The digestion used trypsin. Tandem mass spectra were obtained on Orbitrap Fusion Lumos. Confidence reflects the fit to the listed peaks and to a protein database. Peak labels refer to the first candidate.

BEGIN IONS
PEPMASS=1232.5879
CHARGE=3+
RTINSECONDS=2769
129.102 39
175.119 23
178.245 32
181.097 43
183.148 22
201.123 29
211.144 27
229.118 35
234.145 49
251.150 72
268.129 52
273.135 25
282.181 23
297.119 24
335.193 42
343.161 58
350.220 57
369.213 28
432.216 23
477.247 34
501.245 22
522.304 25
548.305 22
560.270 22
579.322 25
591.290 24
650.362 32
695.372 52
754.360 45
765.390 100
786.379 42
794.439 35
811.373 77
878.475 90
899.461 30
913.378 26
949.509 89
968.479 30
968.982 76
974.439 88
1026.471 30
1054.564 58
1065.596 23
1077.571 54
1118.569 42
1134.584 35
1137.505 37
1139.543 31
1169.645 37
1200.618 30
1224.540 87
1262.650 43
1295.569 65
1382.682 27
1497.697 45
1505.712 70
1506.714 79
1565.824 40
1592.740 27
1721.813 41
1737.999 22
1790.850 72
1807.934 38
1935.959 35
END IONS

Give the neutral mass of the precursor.
3694.742 Da, i.e. (m/z − 1.00728) × 3.

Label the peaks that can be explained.
- y2, 234.145
- y4, 477.247
- y5, 591.290
- y6, 754.360
- y7, 811.373
- y8, 974.439
- y9, 1137.505
- y10, 1224.540
- y11, 1295.569
- y14, 1592.740
- y16, 1790.850
- b2, 251.150
- b3, 350.220
- b5, 522.304
- b6, 579.322
- b7, 650.362
- b8, 765.390
- b9, 878.475
- b10, 949.509
- b11, 1077.571
- b12, 1134.584
- b13, 1262.650
- b17, 1721.813
- y1-H2O, 129.102
- internal PL-CO, 183.148
- internal VT, 201.123
- internal PL, 211.144
- internal IAP, 282.181
- internal SPLA, 369.213

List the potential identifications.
{"LHVTAGADIAQGQQDTDIAPTSPLASYYGYNGWSK": "99%"}
Likely also present: VENWKELGLNSETAVVFNVTSK [z=2] - b2 229.118, y3 335.193, b3 343.161, y5 548.305, y6 695.372, b6 786.379, y7 794.439, b7 899.461, y10 1065.596, y15 1565.824, y17 1807.934